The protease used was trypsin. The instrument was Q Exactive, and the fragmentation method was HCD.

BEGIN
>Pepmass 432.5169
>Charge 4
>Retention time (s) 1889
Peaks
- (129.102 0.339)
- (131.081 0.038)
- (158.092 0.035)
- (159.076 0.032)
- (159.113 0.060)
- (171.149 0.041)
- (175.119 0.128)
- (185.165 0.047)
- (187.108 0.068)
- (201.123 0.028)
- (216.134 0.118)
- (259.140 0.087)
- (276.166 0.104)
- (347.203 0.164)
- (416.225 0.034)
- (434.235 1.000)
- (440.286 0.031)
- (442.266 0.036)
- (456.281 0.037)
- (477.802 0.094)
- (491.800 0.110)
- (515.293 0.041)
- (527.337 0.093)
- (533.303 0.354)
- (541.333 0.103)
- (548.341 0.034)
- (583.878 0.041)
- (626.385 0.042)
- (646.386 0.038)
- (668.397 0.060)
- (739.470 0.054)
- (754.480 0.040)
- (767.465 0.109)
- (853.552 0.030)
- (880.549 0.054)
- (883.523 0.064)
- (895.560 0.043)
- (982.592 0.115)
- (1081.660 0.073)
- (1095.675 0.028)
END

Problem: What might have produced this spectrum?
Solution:
1. VSKPTLKEVVIVSATR [confident, 99%]

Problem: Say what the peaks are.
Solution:
- 434.235: y4
- 533.303: y5
- 347.203: y3
- 175.119: y1
- 216.134: internal SK
- 982.592: b9
- 491.800: b9 2+
- 276.166: y2
- 541.333: b10 2+
- 259.140: y2-NH3
- 1081.660: b10
- 187.108: b2
- 883.523: b8
- 159.113: a2
- 668.397: internal PTLKEV
- 626.385: b6
- 515.293: y5-H2O
- 754.480: b7
- 646.386: y6
- 131.081: internal SA-CO
- 456.281: internal KEVV
- 442.266: b8 2+
- 158.092: y1-NH3
- 416.225: y4-H2O
- 159.076: internal SA
- 440.286: internal KPTL

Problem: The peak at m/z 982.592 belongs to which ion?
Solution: The ion b9 accounts for m/z 982.592: the first 9 residues (VSKPTLKEV), charge 1+.